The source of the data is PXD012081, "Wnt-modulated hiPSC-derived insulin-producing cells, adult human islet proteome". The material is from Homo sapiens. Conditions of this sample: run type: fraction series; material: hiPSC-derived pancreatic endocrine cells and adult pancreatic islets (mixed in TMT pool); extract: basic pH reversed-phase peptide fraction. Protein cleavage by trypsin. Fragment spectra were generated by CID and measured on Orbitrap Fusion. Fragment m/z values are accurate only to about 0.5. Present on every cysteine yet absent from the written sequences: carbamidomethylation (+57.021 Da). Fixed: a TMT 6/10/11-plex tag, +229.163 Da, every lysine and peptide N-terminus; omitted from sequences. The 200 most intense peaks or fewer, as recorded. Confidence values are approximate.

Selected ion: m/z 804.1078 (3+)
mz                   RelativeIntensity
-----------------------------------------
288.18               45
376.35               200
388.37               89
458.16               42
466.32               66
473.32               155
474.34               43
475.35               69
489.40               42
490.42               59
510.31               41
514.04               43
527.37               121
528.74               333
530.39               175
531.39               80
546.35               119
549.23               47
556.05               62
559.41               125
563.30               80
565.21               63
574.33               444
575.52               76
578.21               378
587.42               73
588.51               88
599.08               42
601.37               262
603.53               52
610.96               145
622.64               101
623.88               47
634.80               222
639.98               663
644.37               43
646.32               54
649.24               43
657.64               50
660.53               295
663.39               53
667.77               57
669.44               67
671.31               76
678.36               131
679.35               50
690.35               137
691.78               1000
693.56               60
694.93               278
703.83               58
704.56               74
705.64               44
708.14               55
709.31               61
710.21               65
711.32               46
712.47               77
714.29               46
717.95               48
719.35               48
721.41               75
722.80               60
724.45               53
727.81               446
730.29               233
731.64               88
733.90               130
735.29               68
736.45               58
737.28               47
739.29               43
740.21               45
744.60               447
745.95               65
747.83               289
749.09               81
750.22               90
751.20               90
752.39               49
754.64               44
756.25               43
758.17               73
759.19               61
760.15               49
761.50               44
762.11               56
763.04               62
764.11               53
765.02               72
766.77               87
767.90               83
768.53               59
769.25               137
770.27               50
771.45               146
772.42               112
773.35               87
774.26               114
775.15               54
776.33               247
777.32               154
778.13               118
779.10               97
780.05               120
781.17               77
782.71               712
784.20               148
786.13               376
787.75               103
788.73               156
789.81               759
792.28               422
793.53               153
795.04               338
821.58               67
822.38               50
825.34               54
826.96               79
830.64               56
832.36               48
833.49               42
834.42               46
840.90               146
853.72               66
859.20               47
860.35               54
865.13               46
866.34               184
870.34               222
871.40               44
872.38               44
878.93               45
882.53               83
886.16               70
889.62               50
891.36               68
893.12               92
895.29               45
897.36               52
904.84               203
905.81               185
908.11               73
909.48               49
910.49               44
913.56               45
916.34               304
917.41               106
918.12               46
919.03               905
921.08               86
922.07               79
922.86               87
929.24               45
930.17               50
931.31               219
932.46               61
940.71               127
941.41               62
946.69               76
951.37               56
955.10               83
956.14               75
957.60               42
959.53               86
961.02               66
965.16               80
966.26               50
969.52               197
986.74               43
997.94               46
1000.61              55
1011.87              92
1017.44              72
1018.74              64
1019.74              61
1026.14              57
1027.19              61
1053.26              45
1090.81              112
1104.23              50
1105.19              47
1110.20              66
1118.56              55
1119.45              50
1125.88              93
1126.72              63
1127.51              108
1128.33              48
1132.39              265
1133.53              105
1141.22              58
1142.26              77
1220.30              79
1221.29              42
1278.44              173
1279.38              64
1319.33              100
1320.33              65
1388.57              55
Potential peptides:
1) SAWPPPGPIPAGHWEAGPK, near certain
Modifications: only the fixed ones | Calculated mass: 2409.2999 Da | Precursor error: +0.7 ppm | Share of listed intensity explained: 25% | Backbone bonds with an ion: 12 of 18 | Taxon: Homo sapiens
Peak annotations:
  376.35 y1
  473.32 y2
  474.34 y2 M+1
  527.37 y7++
  530.39 y3
  531.39 y3 M+1
  574.33 b3
  575.52 b3 M+1
  601.37 y4
  639.98 y10++
  671.31 b4
  730.29 y5
  744.60 y12++
  747.83 b13++
  750.22 b5-H2O
  840.90 b14++
  870.34 y15++
  916.34 y6
  917.41 y6 M+1
  919.03 y16++
  969.52 b17++
  1011.87 y17++
  1132.39 b9
  1133.53 b9 M+1
  1278.44 y10
  1279.38 y10 M+1